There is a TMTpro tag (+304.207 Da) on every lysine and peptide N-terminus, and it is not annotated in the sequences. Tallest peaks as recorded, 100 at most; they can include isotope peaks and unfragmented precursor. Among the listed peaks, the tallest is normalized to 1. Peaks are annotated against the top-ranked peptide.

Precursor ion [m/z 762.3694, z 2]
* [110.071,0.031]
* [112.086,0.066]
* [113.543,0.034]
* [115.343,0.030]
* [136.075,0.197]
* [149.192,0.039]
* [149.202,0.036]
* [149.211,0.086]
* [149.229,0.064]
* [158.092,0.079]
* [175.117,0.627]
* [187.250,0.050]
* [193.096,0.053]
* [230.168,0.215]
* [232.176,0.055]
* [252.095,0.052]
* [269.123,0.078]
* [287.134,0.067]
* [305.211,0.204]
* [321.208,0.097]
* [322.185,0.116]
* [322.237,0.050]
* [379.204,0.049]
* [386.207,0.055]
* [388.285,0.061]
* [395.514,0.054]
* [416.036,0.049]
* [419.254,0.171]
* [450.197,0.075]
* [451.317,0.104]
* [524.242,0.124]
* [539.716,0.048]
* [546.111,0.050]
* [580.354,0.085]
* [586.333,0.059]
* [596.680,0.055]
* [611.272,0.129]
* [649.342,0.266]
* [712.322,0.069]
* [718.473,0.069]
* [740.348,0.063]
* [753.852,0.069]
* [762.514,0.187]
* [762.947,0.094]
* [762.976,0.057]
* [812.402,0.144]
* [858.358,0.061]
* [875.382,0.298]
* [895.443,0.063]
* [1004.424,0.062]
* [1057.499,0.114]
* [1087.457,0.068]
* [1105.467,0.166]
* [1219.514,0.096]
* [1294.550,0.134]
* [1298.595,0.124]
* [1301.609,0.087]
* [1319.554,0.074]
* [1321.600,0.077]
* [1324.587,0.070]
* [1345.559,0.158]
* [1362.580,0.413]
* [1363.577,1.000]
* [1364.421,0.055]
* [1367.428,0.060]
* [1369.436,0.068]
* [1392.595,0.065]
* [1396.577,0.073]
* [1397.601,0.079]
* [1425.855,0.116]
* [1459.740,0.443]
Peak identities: y1 = 175.117, y4 = 524.242, y5 = 611.272, y6 = 712.322, y7 = 875.382, y8 = 1004.424, y9 = 1105.467, b1 = 419.254, b3 = 649.342, b4 = 812.402, b7 = 1057.499, y1-NH3 = 158.092, y2-NH3 = 287.134, y3-NH3 = 450.197, y7-NH3 = 858.358, y9-H2O = 1087.457, b5-H2O = 895.443, precursor-NH3²⁺ = 753.852, imm(R-NH3) = 112.086, imm(Y) = 136.075, intact tag = 305.211
Call: NTEYTSGYER, 99%
Modifications: only the fixed ones
Elemental formula: C59[13C]7H99N15[15N]2O24
Monoisotopic mass: 1522.7224 Da
Precursor error: +1.2 ppm
Share of listed intensity explained: 37%
Backbone bonds with an ion: 8 of 9
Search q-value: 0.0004
Taxon: Mus musculus
Neutral mass: 1522.724 Da
Order taken from the database: Y8-E9

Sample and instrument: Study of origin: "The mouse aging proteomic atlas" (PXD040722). The biological source of the sample is Mus musculus. Conditions of this sample: strain: C57BL/6J; genotype: wild type; mixed in run: ages 6, 15, 24 and 30 months. The protease here was trypsin. Data acquired on Orbitrap Fusion Lumos.